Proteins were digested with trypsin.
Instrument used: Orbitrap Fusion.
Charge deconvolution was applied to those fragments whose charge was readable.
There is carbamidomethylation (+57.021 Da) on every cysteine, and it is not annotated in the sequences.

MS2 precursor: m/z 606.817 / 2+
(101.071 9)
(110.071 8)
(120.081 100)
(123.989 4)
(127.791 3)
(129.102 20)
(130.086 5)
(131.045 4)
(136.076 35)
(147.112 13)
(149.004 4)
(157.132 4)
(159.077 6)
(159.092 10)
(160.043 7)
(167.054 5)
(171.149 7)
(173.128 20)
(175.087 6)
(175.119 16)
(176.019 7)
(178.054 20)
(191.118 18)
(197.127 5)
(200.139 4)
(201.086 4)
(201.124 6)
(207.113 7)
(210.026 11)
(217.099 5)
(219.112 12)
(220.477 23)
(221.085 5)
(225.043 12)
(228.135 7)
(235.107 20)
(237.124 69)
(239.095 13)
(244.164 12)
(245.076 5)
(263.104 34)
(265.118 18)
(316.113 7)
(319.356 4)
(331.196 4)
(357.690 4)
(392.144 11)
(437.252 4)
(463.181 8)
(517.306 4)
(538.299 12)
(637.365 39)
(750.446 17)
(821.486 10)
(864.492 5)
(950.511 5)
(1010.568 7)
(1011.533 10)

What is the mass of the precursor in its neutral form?
The expression (m/z − 1.00728) × 2 evaluates to 1211.619 Da.

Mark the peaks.
175.119 (y1+); 437.252 (y3+); 538.299 (y4+); 637.365 (y5+); 750.446 (y6+); 821.486 (y7+); 263.104 (b2+); 392.144 (b3+); 463.181 (b4+); 235.107 (a2+); 173.128 (int VT-CO); 201.086 (int EA); 201.124 (int VT); 237.124 (int TY-CO); 245.076 (int DE); 265.118 (int TY); 316.113 (int DEA); 120.081 (imm F); 136.076 (imm Y)

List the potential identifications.
FDEAIVTYVR (0.99)

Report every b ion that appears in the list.
b2, b3 and b4.

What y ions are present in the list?
y1, y3, y4, y5, y6 and y7.

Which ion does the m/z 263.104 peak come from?
m/z 263.104 = b2+; the first 2 residues (FD), charge 1+.

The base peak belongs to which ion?
The ion imm F gives the peak at m/z 120.081; it corresponds to the immonium ion of phenylalanine.